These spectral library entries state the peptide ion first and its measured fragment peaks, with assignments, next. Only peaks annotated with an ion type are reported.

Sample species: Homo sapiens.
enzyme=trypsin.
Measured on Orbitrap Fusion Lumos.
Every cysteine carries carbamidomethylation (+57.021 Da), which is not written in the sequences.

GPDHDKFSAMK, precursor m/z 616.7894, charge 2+
120.080 47 F immonium
127.086 40 a2+
129.101 77 y1-H2O+
130.085 64 y1-NH3+
147.112 100 y1+
155.081 14 b2+
253.092 29 int(DH)
278.152 45 y2+
349.191 13 y3+
379.171 19 a4+
407.166 19 b4+
436.220 22 y4+
478.213 13 b9++
482.238 31 y8++
522.194 41 b5+
583.289 19 y5+
588.276 14 y10++
650.290 16 b6+
711.383 21 y6+
779.340 17 b7-H2O+
797.357 15 b7+
826.409 31 y7+
884.390 15 b8+
937.414 21 b9-H2O+
955.424 34 b9+
963.466 22 y8+
1078.498 20 y9+
1086.463 29 b10+
Match probability: 99%

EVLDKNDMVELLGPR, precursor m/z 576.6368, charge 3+
175.118 27 y1+
201.123 78 a2+
211.106 8 b2-H2O+
229.118 23 b2+
272.170 13 y2+
312.166 17 y3-NH3+
329.193 97 y3+
442.276 83 y4+
473.194 9 int(DKND)
555.361 55 y5+
666.388 11 y6-H2O+
684.403 100 y6+
750.397 14 y13++
783.471 30 y7+
796.383 37 b7-H2O+
814.386 17 b7+
928.410 12 b8-NH3+
945.433 23 b8+
1026.483 9 b9-H2O+
1029.546 11 y9+
1143.577 20 y10+
1173.548 8 b10+
Match probability: 99%